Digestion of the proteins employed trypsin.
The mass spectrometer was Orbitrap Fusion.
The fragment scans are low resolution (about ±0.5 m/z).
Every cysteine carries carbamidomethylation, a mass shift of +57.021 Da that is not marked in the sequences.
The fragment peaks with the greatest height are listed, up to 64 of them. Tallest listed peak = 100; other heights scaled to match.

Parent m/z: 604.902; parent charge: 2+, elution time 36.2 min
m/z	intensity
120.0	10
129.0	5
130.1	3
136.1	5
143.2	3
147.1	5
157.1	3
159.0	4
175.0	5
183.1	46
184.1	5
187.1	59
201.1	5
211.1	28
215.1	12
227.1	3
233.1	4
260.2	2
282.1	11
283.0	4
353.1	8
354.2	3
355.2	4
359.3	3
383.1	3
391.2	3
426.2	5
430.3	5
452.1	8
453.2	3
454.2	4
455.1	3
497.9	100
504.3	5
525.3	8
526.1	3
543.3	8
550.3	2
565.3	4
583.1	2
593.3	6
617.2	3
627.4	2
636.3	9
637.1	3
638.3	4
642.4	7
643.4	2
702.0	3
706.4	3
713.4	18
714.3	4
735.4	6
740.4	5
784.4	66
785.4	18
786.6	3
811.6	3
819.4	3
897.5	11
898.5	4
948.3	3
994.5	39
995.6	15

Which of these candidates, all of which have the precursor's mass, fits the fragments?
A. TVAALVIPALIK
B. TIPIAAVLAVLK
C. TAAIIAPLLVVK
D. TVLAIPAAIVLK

TIPIAAVLAVLK, listed as B.

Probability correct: 0.99
Labelled peaks: y1-H2O = 129.0; y1 = 147.1; a2 = 187.1; b2 = 215.1; y2 = 260.2; y3 = 359.3; y4 = 430.3; y10 2+ = 497.9; y5-H2O = 525.3; y5 = 543.3; a7 = 638.3; y6 = 642.4; y6 isotope = 643.4; y7 = 713.4; y7 isotope = 714.3; y8 = 784.4; y8 isotope = 785.4; y9 = 897.5; y9 isotope = 898.5; y10 = 994.5; y10 isotope = 995.6